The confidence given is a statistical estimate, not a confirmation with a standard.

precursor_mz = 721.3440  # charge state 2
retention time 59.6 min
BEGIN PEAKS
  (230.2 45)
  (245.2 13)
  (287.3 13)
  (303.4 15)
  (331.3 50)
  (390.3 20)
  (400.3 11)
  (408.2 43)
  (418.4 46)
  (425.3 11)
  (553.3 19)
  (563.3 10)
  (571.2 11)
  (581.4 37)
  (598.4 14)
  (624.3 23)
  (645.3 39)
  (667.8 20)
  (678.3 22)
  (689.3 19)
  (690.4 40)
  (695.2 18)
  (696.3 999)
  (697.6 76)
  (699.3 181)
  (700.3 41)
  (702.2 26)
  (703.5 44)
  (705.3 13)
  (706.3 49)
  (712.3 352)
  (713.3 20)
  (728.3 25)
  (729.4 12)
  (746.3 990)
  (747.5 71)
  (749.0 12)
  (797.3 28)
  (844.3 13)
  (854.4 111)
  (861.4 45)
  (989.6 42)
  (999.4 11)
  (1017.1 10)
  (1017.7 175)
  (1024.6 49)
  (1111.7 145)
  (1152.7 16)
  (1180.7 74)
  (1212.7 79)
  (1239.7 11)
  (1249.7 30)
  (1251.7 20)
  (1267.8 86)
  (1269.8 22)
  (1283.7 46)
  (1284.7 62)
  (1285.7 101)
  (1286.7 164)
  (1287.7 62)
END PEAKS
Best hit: (tmt)-TSYDTGYYSR
Est. probability: 99%
Monoisotopic mass: 1440.6724 Da | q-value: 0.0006 | Organism: Paratrimastix pyriformis | Order taken from the database: none
Peak annotations: 425.3 = y3, 645.3 = y5, 746.3 = y6, 861.4 = y7, 1024.6 = y8, 1111.7 = y9, 331.3 = b1, 418.4 = b2, 581.4 = b3, 696.3 = b4, 854.4 = b6, 1017.7 = b7, 1180.7 = b8, 1267.8 = b9, 408.2 = y3-NH3, 678.3 = b4-H2O, 1249.7 = b9-H2O, 989.6 = a7, 712.3 = precursor-H2O++, 747.5 = y6 M+1

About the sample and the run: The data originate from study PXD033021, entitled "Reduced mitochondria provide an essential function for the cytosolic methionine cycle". The sample derives from Paratrimastix pyriformis. Sample conditions: material: cells; tmt channels: differential centrifugation subcellular fractions (LOPIT). Digestion protease: trypsin. Fragmentation by CID; spectra measured on Orbitrap Fusion. Fragments were measured at unit resolution, so match them within 0.5 m/z.